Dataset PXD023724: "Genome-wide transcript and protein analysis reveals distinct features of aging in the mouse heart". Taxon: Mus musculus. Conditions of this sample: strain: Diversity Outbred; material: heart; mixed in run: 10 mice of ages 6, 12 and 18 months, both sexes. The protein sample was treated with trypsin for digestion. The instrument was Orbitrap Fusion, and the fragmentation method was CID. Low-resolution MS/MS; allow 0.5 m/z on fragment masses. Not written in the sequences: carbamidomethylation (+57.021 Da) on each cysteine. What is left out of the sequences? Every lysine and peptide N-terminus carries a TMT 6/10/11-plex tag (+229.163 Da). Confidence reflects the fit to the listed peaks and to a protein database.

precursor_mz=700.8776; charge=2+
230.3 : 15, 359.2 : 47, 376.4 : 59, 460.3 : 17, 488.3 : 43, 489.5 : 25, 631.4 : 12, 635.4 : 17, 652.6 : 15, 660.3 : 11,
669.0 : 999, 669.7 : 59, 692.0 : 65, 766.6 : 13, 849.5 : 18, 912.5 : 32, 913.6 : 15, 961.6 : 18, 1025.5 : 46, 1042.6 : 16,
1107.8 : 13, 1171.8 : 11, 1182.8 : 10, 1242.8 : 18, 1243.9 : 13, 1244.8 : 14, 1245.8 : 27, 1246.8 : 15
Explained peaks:
y1 376.4
y3 652.6
b1 359.2
b2 488.3
b5 912.5
a2 460.3
p-H2O 2+ 692.0
Best hit: EEM(ox)NYIK
Confidence: very strong, 99%
Modified residues: oxidation on M3
Molecular formula: C56[13C]8H103N11[15N]2O19S
Monoisotopic mass: 1399.7423 Da
Share of listed intensity explained: 17%
Bond coverage: 5 of 6
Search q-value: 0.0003